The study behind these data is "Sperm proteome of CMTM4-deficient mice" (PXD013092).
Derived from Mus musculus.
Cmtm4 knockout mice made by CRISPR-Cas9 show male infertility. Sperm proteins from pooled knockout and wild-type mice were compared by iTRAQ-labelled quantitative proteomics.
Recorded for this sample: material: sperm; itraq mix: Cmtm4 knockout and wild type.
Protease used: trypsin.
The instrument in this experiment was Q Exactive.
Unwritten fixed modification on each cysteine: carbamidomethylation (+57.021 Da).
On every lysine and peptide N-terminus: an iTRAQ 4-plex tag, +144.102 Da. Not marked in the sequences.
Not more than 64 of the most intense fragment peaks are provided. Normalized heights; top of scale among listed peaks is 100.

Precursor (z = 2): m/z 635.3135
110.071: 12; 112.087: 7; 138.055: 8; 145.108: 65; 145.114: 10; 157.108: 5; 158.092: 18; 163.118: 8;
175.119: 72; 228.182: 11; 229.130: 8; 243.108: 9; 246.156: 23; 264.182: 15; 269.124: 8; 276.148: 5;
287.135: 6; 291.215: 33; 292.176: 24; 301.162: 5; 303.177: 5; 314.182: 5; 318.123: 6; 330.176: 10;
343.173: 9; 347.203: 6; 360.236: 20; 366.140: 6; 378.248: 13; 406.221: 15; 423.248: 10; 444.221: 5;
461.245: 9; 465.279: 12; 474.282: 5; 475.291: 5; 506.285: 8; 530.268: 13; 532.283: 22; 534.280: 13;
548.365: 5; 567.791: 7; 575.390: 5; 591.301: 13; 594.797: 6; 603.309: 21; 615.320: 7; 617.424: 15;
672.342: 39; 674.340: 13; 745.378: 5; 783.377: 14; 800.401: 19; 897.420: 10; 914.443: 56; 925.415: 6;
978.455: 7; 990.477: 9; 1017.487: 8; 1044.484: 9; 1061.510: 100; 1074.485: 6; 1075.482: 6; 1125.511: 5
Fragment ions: imm. R-NH3 112.087 | cleaved tag 145.108 | y_1-H2O 157.108 | y_1-NH3 158.092 | y_1 175.119 | y_2-NH3 229.130 | y_2 246.156 | a_1 264.182 | internal ANT-H2O 269.124 | internal ANT 287.135 | b_1 292.176 | y_3-NH3 330.176 | y_3 347.203 | b_2 406.221 | y_4-NH3 444.221 | y_4 461.245 | a_3 506.285 | y_5 532.283 | b_3 534.280 | b_4 591.301 | prec-CH4SO++ 603.309 | y_6-CH4SO 615.320 | y_7-CH4SO 672.342 | b_5-CH4SO 674.340 | b_6-CH4SO 745.378 | y_8-CH4SO 800.401 | y_9-CH4SO 914.443
Best match: FNQGM(ox)ANTAR (prob. 0.90)
Mods: oxidation on M5
Calculated monoisotopic mass: 1268.6054 Da
Precursor mass error: +5.6 ppm
Intensity explained: 55%
Cleavages seen: 9 of 9
Protein match: Protein disulfide isomerase Creld2 (Creld2, Q9CYA0)
Residues: 39-48
Residues the ladder does not order: none